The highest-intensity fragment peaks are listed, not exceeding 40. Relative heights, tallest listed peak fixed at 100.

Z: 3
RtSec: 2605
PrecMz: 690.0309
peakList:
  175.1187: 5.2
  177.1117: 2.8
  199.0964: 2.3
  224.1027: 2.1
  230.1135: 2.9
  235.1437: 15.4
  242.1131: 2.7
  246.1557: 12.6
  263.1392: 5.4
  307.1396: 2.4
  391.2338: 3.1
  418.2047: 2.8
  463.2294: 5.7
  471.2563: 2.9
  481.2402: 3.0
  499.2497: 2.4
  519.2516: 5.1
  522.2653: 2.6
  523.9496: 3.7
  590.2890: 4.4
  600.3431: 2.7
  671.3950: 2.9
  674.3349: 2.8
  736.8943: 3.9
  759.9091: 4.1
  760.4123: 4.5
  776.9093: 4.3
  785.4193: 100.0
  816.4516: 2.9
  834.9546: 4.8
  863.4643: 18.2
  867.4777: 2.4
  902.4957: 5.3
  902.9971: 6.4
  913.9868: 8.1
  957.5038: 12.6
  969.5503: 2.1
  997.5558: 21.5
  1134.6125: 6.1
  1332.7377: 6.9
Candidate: GPSTGVPGSENVIEAVARATR, probability 90%
Modified residues: none | Formula: C86H146N28O31 | Theoretical neutral mass: 2067.0709 Da | Explained intensity: 56% | Cleavages seen: 8 of 20 | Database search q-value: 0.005 | Precursor neutral mass: 2067.071 Da | Specificity: one end was not made by the enzyme
Peak annotations: 175.1187 is y1, 224.1027 is b3-H2O, 242.1131 is b3, 471.2563 is a6, 481.2402 is b6-H2O, 499.2497 is b6, 600.3431 is y11 2+, 736.8943 is y14 2+, 776.9093 is y15-NH3 2+, 785.4193 is y15 2+, 834.9546 is y16 2+, 863.4643 is y17 2+, 913.9868 is y18 2+, 957.5038 is y19 2+, 969.5503 is y9-NH3

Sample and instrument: The sample derives from Drosophila melanogaster. Experimental condition: material: ovary; extract: streptavidin-enriched biotinylated peptides. Peptides were produced with trypsin as the protease. Fragmentation: HCD; instrument: Orbitrap Eclipse.